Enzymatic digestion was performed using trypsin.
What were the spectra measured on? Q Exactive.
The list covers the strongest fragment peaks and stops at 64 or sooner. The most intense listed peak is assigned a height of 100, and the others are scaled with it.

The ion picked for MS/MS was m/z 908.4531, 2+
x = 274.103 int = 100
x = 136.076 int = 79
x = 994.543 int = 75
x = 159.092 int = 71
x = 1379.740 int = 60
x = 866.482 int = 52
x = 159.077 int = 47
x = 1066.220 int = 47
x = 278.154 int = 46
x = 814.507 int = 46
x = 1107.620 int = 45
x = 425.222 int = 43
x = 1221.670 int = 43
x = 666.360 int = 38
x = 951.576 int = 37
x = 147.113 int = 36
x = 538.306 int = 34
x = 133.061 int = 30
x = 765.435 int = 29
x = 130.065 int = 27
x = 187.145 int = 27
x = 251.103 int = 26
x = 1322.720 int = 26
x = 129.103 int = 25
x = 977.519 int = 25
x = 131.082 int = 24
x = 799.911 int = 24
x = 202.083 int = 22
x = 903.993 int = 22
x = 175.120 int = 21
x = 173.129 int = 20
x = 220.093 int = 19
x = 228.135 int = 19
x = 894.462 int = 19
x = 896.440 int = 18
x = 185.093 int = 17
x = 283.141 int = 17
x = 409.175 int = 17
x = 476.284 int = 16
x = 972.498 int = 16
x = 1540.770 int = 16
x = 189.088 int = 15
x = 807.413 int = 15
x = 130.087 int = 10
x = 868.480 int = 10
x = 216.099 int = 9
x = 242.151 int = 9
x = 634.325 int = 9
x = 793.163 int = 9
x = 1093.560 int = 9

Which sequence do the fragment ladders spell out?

Charge 2+ and m/z 908.4531 put the neutral mass of the precursor at 1814.892 Da.

y series, read from the C-terminus, beginning at water plus a proton (19.018):
y1 147.113: +128.095 = K
y2 278.154: +131.041 = M
y3 425.222: +147.068 = F
y4 538.306: +113.084 = L/I
y5 666.360: +128.054 = Q
y6 765.435: +99.075 = V
y7 866.482: +101.047 = T
y8 994.543: +128.061 = Q
y9 1107.620: +113.077 = L/I
y10 1221.670: +114.050 = N
y11 1322.720: +101.050 = T
y12 1379.740: +57.020 = G
From the final y ion to the whole peptide (MH+): 436.16 = unidentified residues

Reading the b ions from the N-terminus, with a proton (1.007) as the start:
b2 159.077: +158.070 = possibly A + S, or G + T
b3 274.103: +115.026 = D

From b 274.103, y 1379.740 and the neutral mass: 163.06 = Y

The steps fix (158.070 Da)DYGTNLQTVQLFMK, where a mass stands for residues that they leave open. Mass does not tell L from I, so L stands for either.

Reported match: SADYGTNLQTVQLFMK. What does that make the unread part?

The gap of 158.070 is SA, calculated 158.069.
Its calculated mass is 1814.887 Da, and the precursor gives 1814.892.

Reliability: 99%
Annotation: 129.10 y1-H2O | 130.09 y1-NH3 | 131.08 a2 | 136.08 imm. Y | 147.11 y1 | 159.08 b2 | 216.10 int(TN) | 228.14 int(NL) | 242.15 int(LQ) | 274.10 b3 | 278.15 y2 | 425.22 y3 | 538.31 y4 | 666.36 y5 | 765.44 y6 | 866.48 y7 | 977.52 y8-NH3 | 994.54 y8 | 1107.62 y9 | 1221.67 y10 | 1322.72 y11 | 1379.74 y12